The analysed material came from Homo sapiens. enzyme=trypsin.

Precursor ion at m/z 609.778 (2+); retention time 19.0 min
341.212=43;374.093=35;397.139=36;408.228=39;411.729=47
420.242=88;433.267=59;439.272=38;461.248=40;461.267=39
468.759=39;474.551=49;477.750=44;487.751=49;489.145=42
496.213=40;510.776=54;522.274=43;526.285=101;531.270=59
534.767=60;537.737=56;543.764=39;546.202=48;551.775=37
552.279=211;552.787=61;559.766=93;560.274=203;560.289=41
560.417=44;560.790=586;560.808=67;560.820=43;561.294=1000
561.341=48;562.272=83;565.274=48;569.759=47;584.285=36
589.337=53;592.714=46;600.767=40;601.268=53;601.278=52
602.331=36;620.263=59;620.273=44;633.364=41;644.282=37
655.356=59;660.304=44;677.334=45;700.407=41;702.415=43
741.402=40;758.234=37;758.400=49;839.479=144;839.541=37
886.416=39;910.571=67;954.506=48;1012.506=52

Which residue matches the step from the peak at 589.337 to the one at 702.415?
The spacing comes out at 113.078. That corresponds to leucine or isoleucine (L/I), residue mass 113.084.

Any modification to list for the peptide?
Affirmative: phosphorylation on S1.

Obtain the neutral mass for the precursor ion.
1217.541 Da, from (m/z − 1.00728) × 2.

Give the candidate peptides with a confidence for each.
* S(ph)PDHIQLNSK	99%

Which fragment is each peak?
411.729 y7-NH3^2+, 420.242 y7^2+, 461.267 y4, 468.759 y8-H2O^2+, 477.750 y8^2+, 526.285 y9^2+, 560.790 parent-H3PO4^2+, 589.337 y5, 600.767 parent-H2O^2+, 601.268 parent-NH3^2+, 660.304 b6-H3PO4, 702.415 y6, 839.479 y7, 954.506 y8